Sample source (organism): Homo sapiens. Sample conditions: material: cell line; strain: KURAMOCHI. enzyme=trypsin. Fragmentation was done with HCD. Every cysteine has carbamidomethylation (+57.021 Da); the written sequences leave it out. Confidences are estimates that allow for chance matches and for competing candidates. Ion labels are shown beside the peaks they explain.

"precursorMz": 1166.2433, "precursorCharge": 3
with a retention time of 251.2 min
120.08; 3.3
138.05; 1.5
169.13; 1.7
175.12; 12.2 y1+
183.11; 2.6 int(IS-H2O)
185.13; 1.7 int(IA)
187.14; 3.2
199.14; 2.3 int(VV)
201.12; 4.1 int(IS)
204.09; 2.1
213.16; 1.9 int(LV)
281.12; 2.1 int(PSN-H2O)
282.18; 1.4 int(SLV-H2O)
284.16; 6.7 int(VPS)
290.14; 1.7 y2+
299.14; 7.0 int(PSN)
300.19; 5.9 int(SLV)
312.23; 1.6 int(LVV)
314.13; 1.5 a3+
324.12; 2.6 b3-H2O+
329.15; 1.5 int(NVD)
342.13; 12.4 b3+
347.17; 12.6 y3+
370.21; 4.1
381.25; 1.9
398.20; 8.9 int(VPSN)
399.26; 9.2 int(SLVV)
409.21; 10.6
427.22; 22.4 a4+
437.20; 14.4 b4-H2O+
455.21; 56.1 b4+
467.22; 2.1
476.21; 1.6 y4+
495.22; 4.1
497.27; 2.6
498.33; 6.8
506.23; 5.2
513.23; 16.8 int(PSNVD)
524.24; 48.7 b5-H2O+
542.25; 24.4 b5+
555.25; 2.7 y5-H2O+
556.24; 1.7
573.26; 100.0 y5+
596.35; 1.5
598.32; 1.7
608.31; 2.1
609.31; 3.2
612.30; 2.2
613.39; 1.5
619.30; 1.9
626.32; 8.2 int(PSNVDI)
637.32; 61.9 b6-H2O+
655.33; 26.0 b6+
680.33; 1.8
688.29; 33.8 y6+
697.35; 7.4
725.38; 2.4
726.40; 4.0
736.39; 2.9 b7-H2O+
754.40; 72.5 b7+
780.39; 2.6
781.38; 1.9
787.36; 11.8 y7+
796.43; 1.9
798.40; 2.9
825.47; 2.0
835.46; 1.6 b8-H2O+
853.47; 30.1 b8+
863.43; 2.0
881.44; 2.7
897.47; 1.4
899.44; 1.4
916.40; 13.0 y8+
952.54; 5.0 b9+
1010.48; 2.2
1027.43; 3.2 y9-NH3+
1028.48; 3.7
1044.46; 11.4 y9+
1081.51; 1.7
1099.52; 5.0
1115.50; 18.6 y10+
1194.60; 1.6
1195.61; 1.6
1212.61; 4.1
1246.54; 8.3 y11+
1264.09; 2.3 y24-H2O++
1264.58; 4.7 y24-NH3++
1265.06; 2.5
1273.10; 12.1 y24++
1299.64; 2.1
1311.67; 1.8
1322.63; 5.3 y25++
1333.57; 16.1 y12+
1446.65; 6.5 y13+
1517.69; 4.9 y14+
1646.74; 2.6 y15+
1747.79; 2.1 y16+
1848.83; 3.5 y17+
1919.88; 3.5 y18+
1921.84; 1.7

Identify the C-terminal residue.
R, that is, arginine.

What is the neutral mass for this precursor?
3495.708 Da, from (m/z − 1.00728) × 3.

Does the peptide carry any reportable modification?
Affirmative: cyclisation to pyroglutamate on the N-terminus.

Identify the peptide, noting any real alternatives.
(pyro)-QETISLVVVPSNVDIATTEALSMAQEVDPEGDR
Certainty: 0.99

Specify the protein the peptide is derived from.
Interferon-induced GTP-binding protein Mx1 (MX1, P20591), residues 209 to 241.